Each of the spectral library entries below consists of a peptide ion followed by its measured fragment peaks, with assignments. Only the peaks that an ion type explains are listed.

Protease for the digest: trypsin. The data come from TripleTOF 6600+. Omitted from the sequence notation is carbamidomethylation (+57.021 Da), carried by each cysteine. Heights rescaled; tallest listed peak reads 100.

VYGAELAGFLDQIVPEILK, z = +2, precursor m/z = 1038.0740
235.146, 4 a2
258.107, 12 int. GAE
263.137, 8 b2
391.202, 8 b4
421.173, 12 int. YGAE
520.233, 12 b5
599.373, 100 y5
605.330, 8 a6
633.315, 8 b6
676.369, 12 a7
704.367, 16 b7
898.502, 8 y17-NH3++
908.454, 12 b9
939.597, 8 y8
1021.552, 8 b10
1054.604, 24 y9
1167.702, 36 y10
1314.772, 24 y11
1371.791, 60 y12
1377.692, 8 b13
1442.820, 44 y13
Certainty: 99%